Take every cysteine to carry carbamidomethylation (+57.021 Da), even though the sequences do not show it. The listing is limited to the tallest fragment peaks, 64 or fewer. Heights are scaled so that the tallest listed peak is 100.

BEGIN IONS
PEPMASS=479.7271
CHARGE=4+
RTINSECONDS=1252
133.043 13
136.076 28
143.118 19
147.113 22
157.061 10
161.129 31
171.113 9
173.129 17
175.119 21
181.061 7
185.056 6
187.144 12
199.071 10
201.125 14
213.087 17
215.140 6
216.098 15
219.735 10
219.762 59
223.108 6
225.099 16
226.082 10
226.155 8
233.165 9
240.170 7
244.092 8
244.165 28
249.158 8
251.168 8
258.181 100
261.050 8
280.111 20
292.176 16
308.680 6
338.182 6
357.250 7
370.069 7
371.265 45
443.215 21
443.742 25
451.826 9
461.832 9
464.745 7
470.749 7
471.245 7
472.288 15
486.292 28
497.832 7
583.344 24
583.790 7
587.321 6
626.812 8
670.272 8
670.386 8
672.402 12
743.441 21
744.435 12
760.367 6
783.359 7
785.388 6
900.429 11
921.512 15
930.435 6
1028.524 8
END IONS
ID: none found
Neutral mass: 1914.879 Da

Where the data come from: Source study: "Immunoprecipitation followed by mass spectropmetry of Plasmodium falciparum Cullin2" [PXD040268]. The sample is from Plasmodium falciparum 3D7. Experimental condition: material: asexual blood-stage parasites (saponin-isolated); extract: anti-HA immunoprecipitate. Proteins were proteolysed with trypsin. Mass spectrometer: Q Exactive HF. Fragmentation method: HCD.